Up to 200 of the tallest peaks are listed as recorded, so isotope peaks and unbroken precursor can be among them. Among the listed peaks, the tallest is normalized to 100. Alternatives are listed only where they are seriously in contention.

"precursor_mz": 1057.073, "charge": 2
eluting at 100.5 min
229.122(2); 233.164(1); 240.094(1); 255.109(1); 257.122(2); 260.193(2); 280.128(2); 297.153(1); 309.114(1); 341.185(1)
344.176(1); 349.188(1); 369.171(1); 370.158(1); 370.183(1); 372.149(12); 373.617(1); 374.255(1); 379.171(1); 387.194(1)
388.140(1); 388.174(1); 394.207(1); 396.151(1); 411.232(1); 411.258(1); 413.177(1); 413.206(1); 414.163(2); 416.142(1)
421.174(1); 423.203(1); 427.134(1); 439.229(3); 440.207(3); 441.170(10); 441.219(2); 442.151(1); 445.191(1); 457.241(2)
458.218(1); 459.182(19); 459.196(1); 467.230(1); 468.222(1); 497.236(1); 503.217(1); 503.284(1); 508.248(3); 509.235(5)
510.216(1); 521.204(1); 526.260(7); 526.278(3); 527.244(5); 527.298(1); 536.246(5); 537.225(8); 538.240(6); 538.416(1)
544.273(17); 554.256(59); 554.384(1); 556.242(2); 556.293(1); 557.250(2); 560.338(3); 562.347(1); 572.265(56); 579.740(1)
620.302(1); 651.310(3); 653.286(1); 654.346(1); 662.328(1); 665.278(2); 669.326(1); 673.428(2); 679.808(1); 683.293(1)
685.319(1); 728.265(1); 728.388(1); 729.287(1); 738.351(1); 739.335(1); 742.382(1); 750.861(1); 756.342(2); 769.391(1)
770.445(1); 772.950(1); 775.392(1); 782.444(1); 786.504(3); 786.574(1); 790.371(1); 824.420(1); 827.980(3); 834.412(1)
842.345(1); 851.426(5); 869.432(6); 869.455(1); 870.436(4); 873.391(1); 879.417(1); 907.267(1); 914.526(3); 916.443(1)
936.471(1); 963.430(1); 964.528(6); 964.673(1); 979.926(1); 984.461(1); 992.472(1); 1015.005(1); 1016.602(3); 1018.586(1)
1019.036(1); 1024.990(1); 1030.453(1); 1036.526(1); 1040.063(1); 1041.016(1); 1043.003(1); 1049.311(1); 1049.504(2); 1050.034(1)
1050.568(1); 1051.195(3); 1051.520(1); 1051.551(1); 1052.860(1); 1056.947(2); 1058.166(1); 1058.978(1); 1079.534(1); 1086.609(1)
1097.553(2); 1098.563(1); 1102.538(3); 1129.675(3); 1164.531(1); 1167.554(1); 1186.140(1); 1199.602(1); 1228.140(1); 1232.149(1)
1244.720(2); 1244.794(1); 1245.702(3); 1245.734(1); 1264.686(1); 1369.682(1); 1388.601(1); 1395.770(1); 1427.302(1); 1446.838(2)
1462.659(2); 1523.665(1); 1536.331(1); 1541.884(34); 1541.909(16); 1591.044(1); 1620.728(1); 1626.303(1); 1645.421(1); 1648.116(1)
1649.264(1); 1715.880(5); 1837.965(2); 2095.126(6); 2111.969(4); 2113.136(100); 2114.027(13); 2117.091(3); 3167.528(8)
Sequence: NAADSIPSIDITELLNSVLK [very high]
PTMs: none
Formula: C92H157N23O33
Matched intensity: 60%
Backbone bonds with an ion: 14 of 19
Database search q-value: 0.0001
Precursor neutral mass: 2112.131 Da
Order not shown by the fragments: N1-A2, T12-E13, N16-V18, L19-K20
Peak assignments: 240.09 -> b3-NH3, 257.12 -> b3, 260.19 -> y2, 372.15 -> b4, 411.26 -> int(IPSI), 441.17 -> b5-H2O, 442.15 -> b5-NH3, 459.18 -> b5, 544.27 -> a6, 554.26 -> b6-H2O, 560.34 -> y5, 572.27 -> b6, 651.31 -> b7-H2O, 669.33 -> b7, 673.43 -> y6, 756.34 -> b8, 786.50 -> y7, 827.98 -> y15^2+, 851.43 -> b9-H2O, 869.43 -> b9, 870.44 -> b9 iso1, 964.53 -> y18^2+, 984.46 -> b10, 1016.60 -> y9, 1079.53 -> b11-H2O, 1097.55 -> b11, 1098.56 -> b11 iso1, 1129.68 -> y10, 1244.72 -> y11, 1245.73 -> y11 iso1, 1541.88 -> y14, 2113.14 -> prec

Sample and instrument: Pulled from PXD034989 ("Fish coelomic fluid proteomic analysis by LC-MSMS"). Cleaved with trypsin. Source instrument: timsTOF Pro.